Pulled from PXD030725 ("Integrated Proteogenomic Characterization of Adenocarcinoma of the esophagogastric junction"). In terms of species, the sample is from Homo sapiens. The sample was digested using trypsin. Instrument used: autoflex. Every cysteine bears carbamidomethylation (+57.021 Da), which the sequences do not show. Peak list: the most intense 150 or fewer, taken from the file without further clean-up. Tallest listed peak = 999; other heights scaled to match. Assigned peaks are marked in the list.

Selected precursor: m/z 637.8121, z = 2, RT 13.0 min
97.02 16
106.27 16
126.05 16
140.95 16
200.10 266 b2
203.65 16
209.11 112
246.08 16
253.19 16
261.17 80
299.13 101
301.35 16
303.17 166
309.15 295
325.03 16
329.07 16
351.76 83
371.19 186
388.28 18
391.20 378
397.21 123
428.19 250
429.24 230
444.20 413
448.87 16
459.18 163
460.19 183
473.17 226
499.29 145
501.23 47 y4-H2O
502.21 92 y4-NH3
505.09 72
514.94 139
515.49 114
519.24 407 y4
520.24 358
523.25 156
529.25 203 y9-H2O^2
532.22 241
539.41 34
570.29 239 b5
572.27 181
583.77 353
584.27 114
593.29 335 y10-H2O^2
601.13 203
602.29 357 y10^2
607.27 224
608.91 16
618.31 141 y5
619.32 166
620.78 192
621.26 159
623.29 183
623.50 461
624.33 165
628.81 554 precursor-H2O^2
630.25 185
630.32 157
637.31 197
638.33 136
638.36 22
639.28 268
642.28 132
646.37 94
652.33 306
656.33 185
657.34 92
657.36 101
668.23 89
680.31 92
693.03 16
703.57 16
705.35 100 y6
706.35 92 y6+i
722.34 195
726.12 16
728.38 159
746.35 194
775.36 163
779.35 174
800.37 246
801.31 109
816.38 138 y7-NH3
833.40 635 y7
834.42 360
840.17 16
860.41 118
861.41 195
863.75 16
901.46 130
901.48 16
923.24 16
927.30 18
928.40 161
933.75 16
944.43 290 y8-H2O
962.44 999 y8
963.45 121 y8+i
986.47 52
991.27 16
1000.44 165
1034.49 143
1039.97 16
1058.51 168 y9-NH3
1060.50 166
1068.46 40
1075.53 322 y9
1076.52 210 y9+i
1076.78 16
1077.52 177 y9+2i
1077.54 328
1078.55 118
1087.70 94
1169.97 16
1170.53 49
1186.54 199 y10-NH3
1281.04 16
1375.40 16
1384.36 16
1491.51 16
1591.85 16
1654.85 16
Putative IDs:
#1 AQLEQSVEENK, 99%
Molecular formula: C52H87N15O22 | Theoretical neutral mass: 1273.6150 Da | Intensity explained: 33% | Bonds covered: 7 of 10 | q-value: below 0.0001 | Protein match: Neurabin-2 (PPP1R9B, Q96SB3) | Position in protein: 707-717 | Taxon: Homo sapiens | Measured neutral mass: 1273.610 Da | Residues the ladder does not order: E8-K11